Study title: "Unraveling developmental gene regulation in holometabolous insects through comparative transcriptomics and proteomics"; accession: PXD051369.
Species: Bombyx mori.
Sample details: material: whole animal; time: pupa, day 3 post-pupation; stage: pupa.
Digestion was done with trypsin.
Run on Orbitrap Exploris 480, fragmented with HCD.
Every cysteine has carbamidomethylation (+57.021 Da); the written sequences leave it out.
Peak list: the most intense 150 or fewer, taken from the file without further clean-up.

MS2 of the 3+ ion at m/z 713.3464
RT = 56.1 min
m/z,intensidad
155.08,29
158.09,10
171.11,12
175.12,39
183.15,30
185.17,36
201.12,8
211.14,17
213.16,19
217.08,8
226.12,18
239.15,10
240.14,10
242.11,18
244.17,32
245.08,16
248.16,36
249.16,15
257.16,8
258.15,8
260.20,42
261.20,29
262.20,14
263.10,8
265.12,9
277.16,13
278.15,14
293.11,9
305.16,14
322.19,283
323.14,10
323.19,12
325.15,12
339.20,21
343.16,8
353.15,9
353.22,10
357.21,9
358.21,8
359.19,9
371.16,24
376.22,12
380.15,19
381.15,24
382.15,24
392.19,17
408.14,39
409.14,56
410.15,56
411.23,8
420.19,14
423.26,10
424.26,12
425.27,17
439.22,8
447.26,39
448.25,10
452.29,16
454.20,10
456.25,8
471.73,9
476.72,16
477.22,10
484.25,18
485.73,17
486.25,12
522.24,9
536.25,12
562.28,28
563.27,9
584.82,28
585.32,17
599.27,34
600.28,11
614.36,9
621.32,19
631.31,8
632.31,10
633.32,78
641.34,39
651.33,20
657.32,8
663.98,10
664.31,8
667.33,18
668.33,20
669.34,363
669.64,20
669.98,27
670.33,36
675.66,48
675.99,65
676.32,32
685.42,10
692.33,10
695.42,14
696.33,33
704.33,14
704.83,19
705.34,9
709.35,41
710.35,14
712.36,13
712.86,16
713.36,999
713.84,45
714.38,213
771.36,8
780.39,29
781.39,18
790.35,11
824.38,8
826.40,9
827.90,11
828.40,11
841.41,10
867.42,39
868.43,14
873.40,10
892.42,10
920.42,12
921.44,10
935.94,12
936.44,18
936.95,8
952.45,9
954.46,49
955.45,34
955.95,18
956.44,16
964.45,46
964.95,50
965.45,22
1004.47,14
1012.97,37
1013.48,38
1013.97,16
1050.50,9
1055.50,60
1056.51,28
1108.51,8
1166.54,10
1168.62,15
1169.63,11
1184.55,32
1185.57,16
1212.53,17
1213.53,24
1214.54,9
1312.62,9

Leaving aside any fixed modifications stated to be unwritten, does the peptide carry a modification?
None.

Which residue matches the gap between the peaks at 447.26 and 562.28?
Measured gap 115.02 versus residue mass 115.03: a match to aspartate (D).

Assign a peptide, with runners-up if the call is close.
1) IPGSELDNKETSSAFDAQTK | 99%

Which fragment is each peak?
183.15: a2+
211.14: b2+
242.11: internal PGS
248.16: y2+
343.16: internal LDN
358.21: y3-H2O+
359.19: y3-NH3+
371.16: internal PGSE
376.22: y3+
447.26: y4+
456.25: a5+
484.25: b5+
562.28: y5+
599.27: internal PGSELD
675.66: y19+++
675.99: y19+++ isotope
676.32: y19+++ 2nd isotope
692.33: y6-NH3+
709.35: y6+
710.35: y6+ isotope
771.36: y14++
780.39: y7+
781.39: y7+ isotope
826.40: b8+
827.90: y15++
828.40: y15++ isotope
867.42: y8+
868.43: y8+ isotope
873.40: b17-NH3++
892.42: y16++
935.94: y17++
936.44: y9-H2O+
954.46: y9+
955.45: y9+ isotope
964.45: y18++
964.95: y18++ isotope
965.45: y18++ 2nd isotope
1004.47: y19-NH3++
1012.97: y19++
1013.48: y19++ isotope
1013.97: y19++ 2nd isotope
1055.50: y10+
1056.51: y10+ isotope
1166.54: y11-H2O+
1184.55: y11+